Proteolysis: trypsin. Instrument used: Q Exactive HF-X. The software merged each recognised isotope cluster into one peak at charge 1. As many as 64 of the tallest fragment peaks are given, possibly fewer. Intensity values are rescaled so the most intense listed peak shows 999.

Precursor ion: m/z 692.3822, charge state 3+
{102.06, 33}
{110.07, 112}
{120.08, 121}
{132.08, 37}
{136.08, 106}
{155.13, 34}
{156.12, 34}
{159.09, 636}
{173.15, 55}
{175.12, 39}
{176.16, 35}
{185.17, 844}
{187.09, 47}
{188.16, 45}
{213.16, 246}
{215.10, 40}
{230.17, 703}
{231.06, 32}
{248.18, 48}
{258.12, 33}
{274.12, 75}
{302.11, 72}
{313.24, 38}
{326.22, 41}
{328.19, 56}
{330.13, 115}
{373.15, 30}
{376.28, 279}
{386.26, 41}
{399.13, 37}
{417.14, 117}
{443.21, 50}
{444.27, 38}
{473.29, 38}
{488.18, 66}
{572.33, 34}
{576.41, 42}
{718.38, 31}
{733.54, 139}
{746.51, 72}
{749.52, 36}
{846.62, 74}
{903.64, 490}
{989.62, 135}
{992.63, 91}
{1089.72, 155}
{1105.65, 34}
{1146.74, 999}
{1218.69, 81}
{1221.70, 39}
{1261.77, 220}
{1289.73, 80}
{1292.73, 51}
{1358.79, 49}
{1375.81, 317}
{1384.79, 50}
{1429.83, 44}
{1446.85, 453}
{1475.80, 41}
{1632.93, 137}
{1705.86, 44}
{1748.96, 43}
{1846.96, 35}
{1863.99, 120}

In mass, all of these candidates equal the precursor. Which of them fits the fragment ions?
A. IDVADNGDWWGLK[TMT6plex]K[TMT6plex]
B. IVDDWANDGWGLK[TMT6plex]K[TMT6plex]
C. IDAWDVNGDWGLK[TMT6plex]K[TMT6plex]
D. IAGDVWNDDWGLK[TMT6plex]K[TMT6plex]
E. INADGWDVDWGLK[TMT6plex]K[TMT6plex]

B

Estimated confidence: secure
Ion assignments: 376.28 -> y(1) | 733.54 -> y(2) | 846.62 -> y(3) | 903.64 -> y(4) | 1089.72 -> y(5) | 1146.74 -> y(6) | 1261.77 -> y(7) | 1375.81 -> y(8) | 1446.85 -> y(9) | 1632.93 -> y(10) | 213.16 -> b(2) | 328.19 -> b(3) | 443.21 -> b(4) | 1358.79 -> y(8)-NH3 | 1429.83 -> y(9)-NH3 | 185.17 -> a(2) | 215.10 -> internal VD | 231.06 -> internal DD | 258.12 -> internal WA | 274.12 -> internal DW-CO | 302.11 -> internal DW | 330.13 -> internal VDD | 373.15 -> internal DWA | 417.14 -> internal DDW | 488.18 -> internal DDWA | 159.09 -> W immonium | 230.17 -> cleaved tag